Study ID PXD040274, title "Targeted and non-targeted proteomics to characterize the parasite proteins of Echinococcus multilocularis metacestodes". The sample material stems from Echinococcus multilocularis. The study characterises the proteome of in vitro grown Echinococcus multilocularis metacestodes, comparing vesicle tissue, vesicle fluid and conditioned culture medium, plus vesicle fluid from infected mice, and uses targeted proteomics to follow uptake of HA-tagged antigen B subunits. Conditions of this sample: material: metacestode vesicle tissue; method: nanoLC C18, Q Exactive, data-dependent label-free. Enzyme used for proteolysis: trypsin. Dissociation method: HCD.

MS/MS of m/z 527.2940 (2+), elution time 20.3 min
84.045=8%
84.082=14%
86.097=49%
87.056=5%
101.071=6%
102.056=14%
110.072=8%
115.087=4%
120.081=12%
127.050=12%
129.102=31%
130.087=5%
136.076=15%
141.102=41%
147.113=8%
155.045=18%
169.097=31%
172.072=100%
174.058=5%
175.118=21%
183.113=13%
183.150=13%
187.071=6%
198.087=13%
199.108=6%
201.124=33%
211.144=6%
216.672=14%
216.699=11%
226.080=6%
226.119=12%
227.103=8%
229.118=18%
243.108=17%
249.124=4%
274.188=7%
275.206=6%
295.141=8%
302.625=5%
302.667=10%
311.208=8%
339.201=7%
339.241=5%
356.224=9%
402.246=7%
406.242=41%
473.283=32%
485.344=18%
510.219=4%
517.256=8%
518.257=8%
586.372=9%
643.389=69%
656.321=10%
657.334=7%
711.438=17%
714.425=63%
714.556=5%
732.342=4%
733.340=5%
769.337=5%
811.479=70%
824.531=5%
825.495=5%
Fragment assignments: y1 +R (175.118) | y2 +V (274.188) | y3 +Q (402.246) | y4 +A (473.283) | y5 +L (586.372) | y6 +G (643.389) | y7 +A (714.425) | y8 +P (811.479) | y8++ (406.242) | b2 +GN (172.072) | b3 +A (243.108) | b2-NH3 (155.045) | b3-NH3 (226.080) | AP-CO internal (141.102) | AP internal (169.097) | PAG internal (226.119) | PAGL internal (339.201) | imm(Q-NH3) (84.045) | imm(L/I) (86.097) | imm(N) (87.056) | imm(Q) (101.071)
Suggested sequence: GNAPAGLAQVR (confidence 99%)
PTMs: none | Explained intensity: 59% | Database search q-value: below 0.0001 | Protein's organism: Echinococcus multilocularis